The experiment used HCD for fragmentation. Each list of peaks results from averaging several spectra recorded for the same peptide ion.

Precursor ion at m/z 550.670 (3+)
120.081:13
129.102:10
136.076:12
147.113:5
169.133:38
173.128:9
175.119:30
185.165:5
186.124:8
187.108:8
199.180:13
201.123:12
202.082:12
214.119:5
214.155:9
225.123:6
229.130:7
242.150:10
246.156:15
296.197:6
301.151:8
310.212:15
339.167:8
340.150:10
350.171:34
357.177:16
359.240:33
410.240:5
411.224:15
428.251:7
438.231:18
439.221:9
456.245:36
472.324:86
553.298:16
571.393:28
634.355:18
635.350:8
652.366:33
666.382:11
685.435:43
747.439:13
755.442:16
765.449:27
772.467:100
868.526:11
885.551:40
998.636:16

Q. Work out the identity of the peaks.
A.
173.13  internal LS-CO
175.12  y1
186.12  internal NV-CO
201.12  internal LS
202.08  internal SN
214.12  internal NV
214.16  a2
225.12  b2-NH3
229.13  y2-NH3
242.15  b2
246.16  y2
296.20  internal VPV
301.15  internal SNV
310.21  internal PVL
339.17  b3-H2O
340.15  b3-NH3
357.18  b3
359.24  y3
411.22  internal DVPV
428.25  a4
438.23  b4-H2O
439.22  b4-NH3
456.25  b4
472.32  y4
553.30  b5
571.39  y5
634.36  b6-H2O
635.35  b6-H2O M+1
652.37  b6
685.44  y6
747.44  b7-H2O
755.44  y7-NH3
765.45  b7
772.47  y7
868.53  y8-NH3
885.55  y8
998.64  y9

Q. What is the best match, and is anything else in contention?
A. QLDVPVLLSNVLIAR
Assignment confidence: near certain, 99%

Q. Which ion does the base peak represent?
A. The peak at m/z 772.467 is y7: the last 7 residues (SNVLIAR), charge 1+.

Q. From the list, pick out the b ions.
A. b2, b3, b4, b5, b6 and b7.